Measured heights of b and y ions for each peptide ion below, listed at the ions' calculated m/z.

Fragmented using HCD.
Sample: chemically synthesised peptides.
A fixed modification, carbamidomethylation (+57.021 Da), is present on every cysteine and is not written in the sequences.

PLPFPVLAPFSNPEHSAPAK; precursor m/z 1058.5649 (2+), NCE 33
147.113,54 y1;
211.144,440 b2;
308.197,252 b3;
315.203,236 y3;
386.240,72 y4;
455.265,225 b4;
473.272,104 y5;
552.318,47 b5;
610.331,120 y6;
641.315,154 y12++;
651.386,66 b6;
676.833,74 y13++;
733.375,49 y14++;
764.471,55 b7;
831.436,284 y16++;
835.508,74 b8;
836.426,304 y8;
904.970,30 y17++;
950.469,75 y9;
953.497,131 y18++;
1010.039,15 y19++;
1037.501,61 y10;
1184.569,46 y11;
1281.622,1000 y12;
1352.659,334 y13;
1465.743,135 y14;
1564.812,34 y15;
1643.858,15 b15;
1661.865,201 y16

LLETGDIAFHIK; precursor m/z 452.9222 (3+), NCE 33
147.113,324 y1;
227.175,576 b2;
260.197,225 y2;
308.184,73 y5++;
356.218,74 b3;
364.726,103 y6++;
397.256,441 y3;
450.751,113 y8++;
501.274,187 y9++;
544.324,602 y4;
565.796,53 y10++;
615.361,1000 y5;
622.338,33 y11++;
629.314,141 b6;
728.445,293 y6;
843.472,141 y7;
900.494,447 y8;
1001.541,254 y9;
1130.584,36 y10

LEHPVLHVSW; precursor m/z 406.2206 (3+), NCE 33
190.600,60 b3++;
205.097,1000 y1;
243.134,155 b2;
292.129,780 y2;
380.193,930 b3;
413.732,510 b7++;
528.257,193 y4;
576.314,622 b5;
641.341,151 y5;
689.398,846 b6;
826.457,286 b7;
837.462,476 y7

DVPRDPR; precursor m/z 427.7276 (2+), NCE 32
175.119,136 y1;
215.103,3 b2;
272.172,1000 y2;
320.680,2 y5++;
387.199,1 y3;
468.257,220 b4;
583.283,579 b5;
640.353,2 y5

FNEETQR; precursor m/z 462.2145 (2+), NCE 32
175.119,288 y1;
262.119,249 b2;
303.178,174 y2;
404.225,550 y3;
533.268,458 y4;
662.310,1000 y5;
776.353,681 y6

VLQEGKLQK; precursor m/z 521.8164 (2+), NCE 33
147.113,765 y1;
213.160,510 b2;
341.218,203 b3;
415.740,415 y7++;
472.282,565 y8++;
573.372,496 y5;
702.414,856 y6;
830.473,1000 y7;
943.557,319 y8

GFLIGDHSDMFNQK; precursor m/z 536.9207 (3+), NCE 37
147.113,811 y1;
205.097,1000 b2;
275.171,257 y2;
318.181,360 b3;
389.214,237 y3;
503.724,550 y8++;
536.283,298 y4;
561.238,85 y9++;
589.748,615 y10++;
646.290,402 y11++;
667.323,265 y5;
702.832,72 y12++;
782.350,235 y6;
869.382,740 y7;
1006.441,146 y8;
1178.490,176 y10

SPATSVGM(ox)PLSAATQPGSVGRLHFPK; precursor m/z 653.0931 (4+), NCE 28
147.113,82 y1;
185.092,76 b2;
244.166,150 y2;
256.129,44 b3;
357.177,47 b4;
391.234,33 y3;
528.293,20 y4;
543.277,32 b6;
597.841,338 y11++;
600.299,231 b7;
621.679,177 y18+++;
661.870,91 y12++;
712.394,180 y13++;
747.334,450 b8;
747.912,228 y14++;
783.431,287 y15++;
826.947,1000 y16++;
841.444,35 y25+++;
883.489,68 y17++;
932.015,170 y18++;
1194.674,56 y11

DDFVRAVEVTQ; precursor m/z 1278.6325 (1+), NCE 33
147.076,23 y1;
231.061,21 b2;
248.124,19 y2;
378.130,242 b3;
477.198,105 b4;
633.299,209 b5;
704.336,54 b6;
802.442,51 y7;
803.405,60 b7;
901.510,43 y8;
932.447,244 b8;
1031.516,83 b9;
1048.579,1000 y9;
1132.563,25 b10;
1163.605,504 y10

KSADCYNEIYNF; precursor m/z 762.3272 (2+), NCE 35
166.086,476 y1;
280.129,501 y2;
402.198,137 b4;
443.193,79 y3;
484.693,251 b8++;
562.229,168 b5;
725.292,208 b6;
839.335,272 b7;
968.378,1000 b8;
1081.462,496 b9;
1244.525,59 b10

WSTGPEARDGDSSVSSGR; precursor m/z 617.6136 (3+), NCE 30
175.119,17 y1;
232.140,5 y2;
253.140,4 y5++;
274.119,58 b2;
319.172,25 y3;
375.166,3 b3;
406.204,151 y4;
432.188,4 b4;
505.273,59 y5;
561.760,39 y11++;
592.305,43 y6;
597.279,220 y12++;
661.800,45 y13++;
679.337,134 y7;
710.327,470 y14++;
738.837,620 y15++;
789.361,1000 y16++;
794.364,37 y8;
832.877,850 y17++;
851.385,43 y9;
966.412,18 y10